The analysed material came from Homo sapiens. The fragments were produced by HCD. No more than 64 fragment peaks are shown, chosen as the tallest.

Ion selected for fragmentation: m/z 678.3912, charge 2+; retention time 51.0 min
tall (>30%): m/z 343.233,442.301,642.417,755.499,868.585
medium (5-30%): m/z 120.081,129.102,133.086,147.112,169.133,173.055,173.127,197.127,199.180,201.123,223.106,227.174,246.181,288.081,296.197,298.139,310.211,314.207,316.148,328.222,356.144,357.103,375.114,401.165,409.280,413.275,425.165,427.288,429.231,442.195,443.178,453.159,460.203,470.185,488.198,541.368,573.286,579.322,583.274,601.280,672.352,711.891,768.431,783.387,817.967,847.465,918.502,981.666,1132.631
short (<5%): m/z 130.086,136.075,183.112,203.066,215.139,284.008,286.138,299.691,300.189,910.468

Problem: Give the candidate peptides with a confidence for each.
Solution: GDDSLLITVVPVK
Chance of being right: 99%
Could also be: n/a

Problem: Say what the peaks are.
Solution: 147.112: y1+, 246.181: y2+, 343.233: y3+, 442.301: y4+, 541.368: y5+, 642.417: y6+, 755.499: y7+, 868.585: y8+, 981.666: y9+, 173.055: b2+, 288.081: b3+, 375.114: b4+, 488.198: b5+, 601.280: b6+, 129.102: y1-H2O+, 130.086: y1-NH3+, 357.103: b4-H2O+, 470.185: b5-H2O+, 583.274: b6-H2O+, 460.203: a5+, 573.286: a6+, 169.133: internal-VP-CO, 173.127: internal-SL-CO, 183.112: internal-SL-H2O, 197.127: internal-VP, 199.180: internal-LL-CO, 201.123: internal-SL, 203.066: internal-DS, 215.139: internal-IT, 227.174: internal-LL, 296.197: internal-VVP, 298.139: internal-DSL-H2O, 300.189: internal-TVV, 310.211: internal-LIT-H2O, 314.207: internal-SLL, 316.148: internal-DSL, 328.222: internal-LIT, 413.275: internal-ITVV, 427.288: internal-SLLI, 429.231: internal-DSLL